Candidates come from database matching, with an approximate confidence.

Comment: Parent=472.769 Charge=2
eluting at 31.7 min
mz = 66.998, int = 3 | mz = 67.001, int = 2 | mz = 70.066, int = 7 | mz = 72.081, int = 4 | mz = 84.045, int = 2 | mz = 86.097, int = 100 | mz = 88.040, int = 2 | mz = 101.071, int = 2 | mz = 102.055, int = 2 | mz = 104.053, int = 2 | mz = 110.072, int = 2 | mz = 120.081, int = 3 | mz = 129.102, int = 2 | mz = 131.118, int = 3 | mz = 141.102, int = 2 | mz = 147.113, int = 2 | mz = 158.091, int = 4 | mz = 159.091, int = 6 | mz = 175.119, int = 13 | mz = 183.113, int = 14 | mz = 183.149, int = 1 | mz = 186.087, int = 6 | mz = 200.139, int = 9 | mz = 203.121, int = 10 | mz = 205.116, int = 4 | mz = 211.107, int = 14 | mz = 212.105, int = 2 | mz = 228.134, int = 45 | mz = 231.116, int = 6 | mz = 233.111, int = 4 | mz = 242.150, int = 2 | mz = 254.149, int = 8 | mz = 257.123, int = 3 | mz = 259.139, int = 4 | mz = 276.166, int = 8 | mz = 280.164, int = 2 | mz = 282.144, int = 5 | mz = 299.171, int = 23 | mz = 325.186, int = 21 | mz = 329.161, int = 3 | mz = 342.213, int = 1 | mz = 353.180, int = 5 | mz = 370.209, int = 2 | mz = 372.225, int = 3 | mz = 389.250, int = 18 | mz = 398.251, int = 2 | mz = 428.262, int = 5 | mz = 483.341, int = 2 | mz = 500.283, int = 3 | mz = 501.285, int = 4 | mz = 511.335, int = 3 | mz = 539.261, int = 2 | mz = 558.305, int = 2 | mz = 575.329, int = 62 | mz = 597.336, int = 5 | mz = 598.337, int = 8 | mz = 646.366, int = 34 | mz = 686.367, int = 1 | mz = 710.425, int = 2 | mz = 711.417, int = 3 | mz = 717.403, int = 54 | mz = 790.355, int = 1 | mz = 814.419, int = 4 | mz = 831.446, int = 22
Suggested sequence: LNAAWLTR
Assignment confidence: confident, 99%
Alternatives: none in contention
Mods: none
Elemental formula: C43H69N13O11
Calculated mass: 943.5240 Da
Bond coverage: 7 of 7
Measured neutral mass: 943.523 Da
Fragment matches: immonium L/I (86.097) | y4+ (575.329) | y6+ (717.403) | b2+ (228.134) | y5+ (646.366) | b3+ (299.171) | y7+ (831.446) | y3+ (389.250) | b2-NH3+ (211.107) | y1+ (175.119) | a2+ (200.139) | y2+ (276.166) | immonium W (159.091) | int. NA (186.087) | b4-NH3+ (353.180) | b3-NH3+ (282.144) | y7-NH3+ (814.419) | y1-NH3+ (158.091) | y2-NH3+ (259.139) | int. NAA (257.123) | int. AAW (329.161) | y3-NH3+ (372.225) | y4-NH3+ (558.305) | b4+ (370.209) | b5-NH3+ (539.261) | a4+ (342.213)

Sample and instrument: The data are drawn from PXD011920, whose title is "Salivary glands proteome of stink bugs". Conditions of this sample: material: salivary glands (mature females); extract: soluble protein, trypsin digest. Enzyme used for proteolysis: trypsin. Data acquired on Q Exactive Plus.